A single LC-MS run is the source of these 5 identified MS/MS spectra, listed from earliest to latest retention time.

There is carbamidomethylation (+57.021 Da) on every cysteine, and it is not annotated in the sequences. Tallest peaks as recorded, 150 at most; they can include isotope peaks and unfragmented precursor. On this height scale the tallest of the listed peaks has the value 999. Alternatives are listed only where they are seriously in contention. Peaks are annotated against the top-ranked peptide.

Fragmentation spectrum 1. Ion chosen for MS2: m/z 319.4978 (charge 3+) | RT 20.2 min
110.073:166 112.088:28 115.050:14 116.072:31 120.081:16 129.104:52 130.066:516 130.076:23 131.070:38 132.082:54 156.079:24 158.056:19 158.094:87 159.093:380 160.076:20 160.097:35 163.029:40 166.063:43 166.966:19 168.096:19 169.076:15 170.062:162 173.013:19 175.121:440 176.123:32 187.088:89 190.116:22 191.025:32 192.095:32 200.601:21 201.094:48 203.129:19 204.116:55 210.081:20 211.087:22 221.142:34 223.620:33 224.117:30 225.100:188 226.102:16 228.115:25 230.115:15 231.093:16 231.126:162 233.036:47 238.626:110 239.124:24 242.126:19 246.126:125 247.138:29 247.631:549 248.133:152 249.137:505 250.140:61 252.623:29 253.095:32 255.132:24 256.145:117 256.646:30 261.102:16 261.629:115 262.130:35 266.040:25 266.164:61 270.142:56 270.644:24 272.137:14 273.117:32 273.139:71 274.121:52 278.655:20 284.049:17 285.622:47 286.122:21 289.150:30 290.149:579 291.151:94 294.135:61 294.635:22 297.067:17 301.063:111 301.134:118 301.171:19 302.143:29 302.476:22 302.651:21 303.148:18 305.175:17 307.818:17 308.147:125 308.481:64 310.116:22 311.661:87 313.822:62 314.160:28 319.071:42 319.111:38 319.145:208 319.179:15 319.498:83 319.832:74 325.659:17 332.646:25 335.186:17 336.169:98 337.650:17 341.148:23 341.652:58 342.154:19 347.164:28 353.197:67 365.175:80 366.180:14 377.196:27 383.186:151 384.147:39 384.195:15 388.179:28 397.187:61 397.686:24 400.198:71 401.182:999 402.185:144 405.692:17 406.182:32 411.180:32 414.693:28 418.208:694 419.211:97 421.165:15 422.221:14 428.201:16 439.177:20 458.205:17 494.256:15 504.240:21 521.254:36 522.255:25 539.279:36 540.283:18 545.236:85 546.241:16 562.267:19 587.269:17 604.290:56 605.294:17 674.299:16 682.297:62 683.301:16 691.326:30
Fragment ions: 175.12 y1, 290.15 y2, 418.21 y3, 604.29 y4, 302.65 y4^2+, 691.33 y5, 414.69 y6^2+, 266.16 b2, 353.20 b3, 539.28 b4, 270.14 b4^2+, 158.09 y1-NH3, 272.14 y2-H2O, 400.20 y3-H2O, 401.18 y3-NH3, 200.60 y3-H2O^2+, 201.09 y3-NH3^2+, 587.27 y4-NH3, 294.14 y4-NH3^2+, 674.30 y5-NH3, 337.65 y5-NH3^2+, 405.69 y6-H2O^2+, 406.18 y6-NH3^2+, 249.14 b2-NH3, 335.19 b3-H2O, 336.17 b3-NH3, 168.10 b3-H2O^2+, 261.63 b4-NH3^2+, 325.66 b5-NH3^2+, 313.82 parent-NH3^3+, 319.50 parent^3+, 225.10 int(HS), 246.13 int(SW-CO), 274.12 int(SW), 411.18 int(HSW), 110.07 imm H, 112.09 imm R-NH3, 159.09 imm W, 160.10 imm W iso1, 176.12 y1 iso1, 226.10 int(HS) iso1, 250.14 b2-NH3 iso1, 262.13 b4-NH3^2+ iso1, 270.64 b4^2+ iso1, 291.15 y2 iso1, 294.64 y4-NH3^2+ iso1, 314.16 parent-NH3^3+ iso1, 319.83 parent^3+ iso1, 402.19 y3-NH3 iso1, 419.21 y3 iso1, 540.28 b4 iso1, 605.29 y4 iso1
Proposed sequence: KHSWQDR, 0.99
Formula: C41H61N15O12
Bond coverage: 6 of 6
Order not fixed by the main ion series: none

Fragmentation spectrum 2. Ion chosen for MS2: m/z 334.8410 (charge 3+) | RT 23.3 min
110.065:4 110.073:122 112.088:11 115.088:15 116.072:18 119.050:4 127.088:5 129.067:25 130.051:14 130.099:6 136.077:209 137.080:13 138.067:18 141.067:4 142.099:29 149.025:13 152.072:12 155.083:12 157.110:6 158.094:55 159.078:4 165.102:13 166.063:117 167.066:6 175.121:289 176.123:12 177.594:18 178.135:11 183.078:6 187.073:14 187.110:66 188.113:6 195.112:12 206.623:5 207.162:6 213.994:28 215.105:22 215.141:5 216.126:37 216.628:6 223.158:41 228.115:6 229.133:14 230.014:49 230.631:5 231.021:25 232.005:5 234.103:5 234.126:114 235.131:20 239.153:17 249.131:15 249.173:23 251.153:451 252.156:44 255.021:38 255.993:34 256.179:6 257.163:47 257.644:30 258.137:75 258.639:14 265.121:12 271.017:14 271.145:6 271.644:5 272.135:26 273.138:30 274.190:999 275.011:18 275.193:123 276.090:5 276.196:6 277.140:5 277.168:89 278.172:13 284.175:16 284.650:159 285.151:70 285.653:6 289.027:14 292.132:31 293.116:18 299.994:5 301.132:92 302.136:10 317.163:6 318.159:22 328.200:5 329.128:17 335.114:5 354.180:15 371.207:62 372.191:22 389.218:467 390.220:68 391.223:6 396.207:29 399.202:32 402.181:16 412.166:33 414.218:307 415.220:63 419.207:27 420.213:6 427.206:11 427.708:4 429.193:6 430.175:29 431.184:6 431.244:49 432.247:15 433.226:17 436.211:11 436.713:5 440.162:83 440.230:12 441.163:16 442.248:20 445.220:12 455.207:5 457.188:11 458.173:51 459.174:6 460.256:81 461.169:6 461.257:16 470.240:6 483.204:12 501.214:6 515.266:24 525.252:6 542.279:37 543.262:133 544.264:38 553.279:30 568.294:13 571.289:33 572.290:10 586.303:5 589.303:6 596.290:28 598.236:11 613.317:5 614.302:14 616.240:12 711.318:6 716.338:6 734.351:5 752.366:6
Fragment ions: 175.12 y1, 274.19 y2, 389.22 y3, 195.11 y3^2+, 460.26 y4, 230.63 y4^2+, 589.30 y5, 752.37 y6, 445.22 y7^2+, 251.15 b2, 414.22 b3, 543.26 b4, 272.14 b4^2+, 614.30 b5, 157.11 y1-H2O, 158.09 y1-NH3, 256.18 y2-H2O, 257.16 y2-NH3, 371.21 y3-H2O, 372.19 y3-NH3, 442.25 y4-H2O, 571.29 y5-H2O, 734.35 y6-H2O, 436.21 y7-H2O^2+, 396.21 b3-H2O, 525.25 b4-H2O, 596.29 b5-H2O, 711.32 b6-H2O, 223.16 a2, 515.27 a4, 586.30 a5, 159.08 int(AD-CO), 187.07 int(AD), 187.11 int(DV-CO), 215.11 int(DV), 265.12 int(YQ[Deamidated]-CO), 273.14 int(HY-CO), 293.12 int(YQ[Deamidated]), 301.13 int(HY), 430.18 int(HYQ[Deamidated]), 501.21 int(HYQ[Deamidated]A), 110.07 imm H, 112.09 imm R-NH3, 136.08 imm Y, 137.08 imm Y iso1, 176.12 y1 iso1, 188.11 int(DV-CO) iso1, 252.16 b2 iso1, 275.19 y2 iso1, 276.20 y2 iso2, 302.14 int(HY) iso1, 390.22 y3 iso1, 391.22 y3 iso2, 415.22 b3 iso1, 436.71 y7-H2O^2+ iso1, 461.26 y4 iso1, 544.26 b4 iso1, 572.29 y5-H2O iso1
Proposed sequence: IHYQ[Deamidated]ADVR, 0.99
Formula: C44H67N13O14
Bond coverage: 7 of 7
Order not fixed by the main ion series: none

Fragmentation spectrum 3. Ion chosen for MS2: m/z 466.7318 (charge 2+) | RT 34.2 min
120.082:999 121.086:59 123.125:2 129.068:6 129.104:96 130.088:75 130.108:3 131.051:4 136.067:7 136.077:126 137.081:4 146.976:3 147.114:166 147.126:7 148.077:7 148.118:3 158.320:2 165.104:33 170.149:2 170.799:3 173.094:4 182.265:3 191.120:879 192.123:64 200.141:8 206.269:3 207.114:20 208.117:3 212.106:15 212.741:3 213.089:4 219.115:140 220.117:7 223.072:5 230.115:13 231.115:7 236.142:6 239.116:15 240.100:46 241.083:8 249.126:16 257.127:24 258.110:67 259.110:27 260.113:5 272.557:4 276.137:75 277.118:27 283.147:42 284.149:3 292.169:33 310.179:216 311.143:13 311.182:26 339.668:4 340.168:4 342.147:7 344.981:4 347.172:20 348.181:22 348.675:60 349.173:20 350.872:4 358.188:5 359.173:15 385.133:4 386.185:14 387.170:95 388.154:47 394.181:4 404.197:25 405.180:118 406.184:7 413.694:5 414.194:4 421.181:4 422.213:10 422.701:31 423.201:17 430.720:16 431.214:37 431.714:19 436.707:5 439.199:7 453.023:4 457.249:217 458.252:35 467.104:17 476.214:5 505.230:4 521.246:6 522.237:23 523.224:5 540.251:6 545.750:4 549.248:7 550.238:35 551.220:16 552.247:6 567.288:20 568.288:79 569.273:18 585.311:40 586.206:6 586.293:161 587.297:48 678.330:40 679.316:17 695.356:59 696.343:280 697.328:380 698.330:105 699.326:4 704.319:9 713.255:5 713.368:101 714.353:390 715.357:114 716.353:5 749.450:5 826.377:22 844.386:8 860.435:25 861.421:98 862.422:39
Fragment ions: 147.11 y1, 310.18 y2, 457.25 y3, 586.29 y4, 714.35 y5, 861.42 y6, 431.21 y6^2+, 219.12 b2, 347.17 b3, 476.21 b4, 129.10 y1-H2O, 130.09 y1-NH3, 292.17 y2-H2O, 697.33 y5-NH3, 422.70 y6-NH3^2+, 191.12 a2, 230.12 int(QQ[Deamidated]-CO), 258.11 int(QQ[Deamidated]), 276.14 int(FQ), 283.15 int(FY-CO), 311.14 int(FY), 405.18 int(FQQ[Deamidated]), 552.25 int(FQQ[Deamidated]F), 120.08 imm F, 136.08 imm Y, 121.09 imm F iso1, 130.11 y1-H2O iso1, 137.08 imm Y iso1, 148.12 y1 iso1, 192.12 a2 iso1, 220.12 b2 iso1, 259.11 int(QQ[Deamidated]) iso1, 260.11 int(QQ[Deamidated]) iso2, 284.15 int(FY-CO) iso1, 311.18 y2 iso1, 406.18 int(FQQ[Deamidated]) iso1, 423.20 y6-NH3^2+ iso1, 431.71 y6^2+ iso1, 458.25 y3 iso1, 587.30 y4 iso1, 698.33 y5-NH3 iso1, 715.36 y5 iso1, 862.42 y6 iso1
Proposed sequence: AFQQ[Deamidated]FYK, 0.98
Formula: C46H61N9O12
Bond coverage: 6 of 6
Order not fixed by the main ion series: none

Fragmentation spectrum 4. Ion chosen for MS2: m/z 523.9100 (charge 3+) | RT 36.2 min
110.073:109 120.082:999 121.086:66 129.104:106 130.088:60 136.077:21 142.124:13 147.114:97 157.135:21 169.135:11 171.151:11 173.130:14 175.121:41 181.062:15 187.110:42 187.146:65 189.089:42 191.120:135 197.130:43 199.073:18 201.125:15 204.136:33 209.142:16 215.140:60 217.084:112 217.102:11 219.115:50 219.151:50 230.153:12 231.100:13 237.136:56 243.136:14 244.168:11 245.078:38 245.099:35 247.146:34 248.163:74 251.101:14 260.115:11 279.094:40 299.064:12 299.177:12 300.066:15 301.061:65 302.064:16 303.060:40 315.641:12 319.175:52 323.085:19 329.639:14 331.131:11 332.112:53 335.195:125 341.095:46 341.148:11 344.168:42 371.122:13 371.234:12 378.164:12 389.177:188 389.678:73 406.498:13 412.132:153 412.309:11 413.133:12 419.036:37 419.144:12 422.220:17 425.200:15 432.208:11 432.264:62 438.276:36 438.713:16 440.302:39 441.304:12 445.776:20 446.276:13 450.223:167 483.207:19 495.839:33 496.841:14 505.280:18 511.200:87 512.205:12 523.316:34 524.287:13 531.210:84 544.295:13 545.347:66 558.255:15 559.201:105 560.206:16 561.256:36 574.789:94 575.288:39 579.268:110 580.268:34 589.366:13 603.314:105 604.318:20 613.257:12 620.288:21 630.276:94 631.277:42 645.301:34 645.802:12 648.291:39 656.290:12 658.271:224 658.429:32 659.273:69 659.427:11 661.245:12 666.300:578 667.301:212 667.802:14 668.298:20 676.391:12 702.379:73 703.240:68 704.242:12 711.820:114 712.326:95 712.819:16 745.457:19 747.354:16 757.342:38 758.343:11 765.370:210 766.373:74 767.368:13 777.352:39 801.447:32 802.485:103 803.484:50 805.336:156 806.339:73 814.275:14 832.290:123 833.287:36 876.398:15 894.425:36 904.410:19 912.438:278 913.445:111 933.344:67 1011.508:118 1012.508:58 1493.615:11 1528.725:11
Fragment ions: 147.11 y1, 248.16 y2, 335.20 y3, 450.22 y4, 579.27 y5, 666.30 y6, 765.37 y7, 912.44 y8, 1011.51 y9, 574.79 y10^2+, 559.20 b4, 658.27 b5, 329.64 b5^2+, 805.34 b6, 904.41 b7, 129.10 y1-H2O, 130.09 y1-NH3, 230.15 y2-H2O, 432.21 y4-H2O, 217.10 y4-NH3^2+, 561.26 y5-H2O, 648.29 y6-H2O, 747.35 y7-H2O, 894.43 y8-H2O, 777.35 a6, 187.11 int(VS), 189.09 int(ST), 199.07 int(SE-H2O), 209.14 int(HV-CO), 217.08 int(SE), 219.15 int(VF-CO), 237.14 int(HV), 245.08 int(ED), 247.15 int(VF), 332.11 int(SED), 419.14 int(SEDS), 110.07 imm H, 120.08 imm F, 121.09 imm F iso1, 560.21 b4 iso1, 575.29 y10^2+ iso1, 580.27 y5 iso1, 659.27 b5 iso1, 667.30 y6 iso1, 766.37 y7 iso1, 806.34 b6 iso1, 913.45 y8 iso1, 1012.51 y9 iso1
Proposed sequence: [Carbamyl]-FACHVFVSEDSTK, 0.99
Formula: C68H100N18O23S
Bond coverage: 10 of 12
Order not fixed by the main ion series: F1-C3

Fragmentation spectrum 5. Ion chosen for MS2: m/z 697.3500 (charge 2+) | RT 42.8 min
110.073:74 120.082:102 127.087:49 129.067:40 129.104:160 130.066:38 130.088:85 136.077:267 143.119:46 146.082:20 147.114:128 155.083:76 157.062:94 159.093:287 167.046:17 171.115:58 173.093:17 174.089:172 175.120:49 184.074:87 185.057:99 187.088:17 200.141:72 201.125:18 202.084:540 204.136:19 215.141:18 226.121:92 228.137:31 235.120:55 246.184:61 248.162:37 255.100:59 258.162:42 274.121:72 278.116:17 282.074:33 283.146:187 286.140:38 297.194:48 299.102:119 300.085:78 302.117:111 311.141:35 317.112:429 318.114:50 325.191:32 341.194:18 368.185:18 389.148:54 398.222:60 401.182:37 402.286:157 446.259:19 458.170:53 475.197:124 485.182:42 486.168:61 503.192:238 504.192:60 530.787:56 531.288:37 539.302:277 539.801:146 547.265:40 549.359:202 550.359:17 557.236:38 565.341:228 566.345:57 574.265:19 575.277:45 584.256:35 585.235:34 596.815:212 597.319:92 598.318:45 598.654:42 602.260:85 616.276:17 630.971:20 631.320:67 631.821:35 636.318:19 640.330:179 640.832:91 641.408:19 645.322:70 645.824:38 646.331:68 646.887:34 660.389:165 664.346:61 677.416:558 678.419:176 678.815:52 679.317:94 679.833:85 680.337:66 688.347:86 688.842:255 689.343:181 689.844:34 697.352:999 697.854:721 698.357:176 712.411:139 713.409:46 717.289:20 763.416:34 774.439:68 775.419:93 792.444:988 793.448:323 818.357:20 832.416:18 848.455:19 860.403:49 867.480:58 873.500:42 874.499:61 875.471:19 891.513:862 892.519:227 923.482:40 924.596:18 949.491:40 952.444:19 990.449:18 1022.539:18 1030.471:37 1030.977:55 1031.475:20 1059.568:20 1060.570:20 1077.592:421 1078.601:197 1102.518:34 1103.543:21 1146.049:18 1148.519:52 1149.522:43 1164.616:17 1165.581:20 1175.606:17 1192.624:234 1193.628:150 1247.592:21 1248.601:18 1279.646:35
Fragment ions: 147.11 y1, 246.18 y2, 402.29 y3, 549.36 y4, 677.42 y5, 792.44 y6, 891.51 y7, 446.26 y7^2+, 1077.59 y8, 539.30 y8^2+, 1192.62 y9, 596.82 y9^2+, 1279.65 y10, 640.33 y10^2+, 202.08 b2, 317.11 b3, 503.19 b4, 602.26 b5, 717.29 b6, 1148.52 b9, 1247.59 b10, 129.10 y1-H2O, 130.09 y1-NH3, 660.39 y5-NH3, 774.44 y6-H2O, 775.42 y6-NH3, 873.50 y7-H2O, 1060.57 y8-NH3, 530.79 y8-NH3^2+, 631.32 y10-H2O^2+, 184.07 b2-H2O, 185.06 b2-NH3, 299.10 b3-H2O, 300.09 b3-NH3, 485.18 b4-H2O, 486.17 b4-NH3, 584.26 b5-H2O, 585.24 b5-NH3, 174.09 a2, 475.20 a4, 574.27 a5, 688.35 parent-H2O^2+, 688.84 parent-NH3^2+, 697.35 parent^2+, 274.12 int(DW-CO), 302.12 int(DW), 389.15 int(SDW), 401.18 int(DWV), 547.27 int(DQFR), 120.08 imm F, 159.09 imm W, 318.11 b3 iso1, 504.19 b4 iso1, 531.29 y8-NH3^2+ iso1, 539.80 y8^2+ iso1, 550.36 y4 iso1, 597.32 y9^2+ iso1, 631.82 y10-H2O^2+ iso1, 640.83 y10^2+ iso1, 678.42 y5 iso1, 689.34 parent-NH3^2+ iso1, 689.84 parent-NH3^2+ iso2, 697.85 parent^2+ iso1, 698.36 parent^2+ iso2, 793.45 y6 iso1, 892.52 y7 iso1, 1078.60 y8 iso1, 1149.52 b9 iso1, 1193.63 y9 iso1, 1248.60 b10 iso1
Proposed sequence: NSDWVDQFRVK, 0.99
Formula: C62H92N18O19
Bond coverage: 10 of 10
Order not fixed by the main ion series: none

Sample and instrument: The analysed material came from Homo sapiens. Digestion: trypsin. Fragmented by HCD.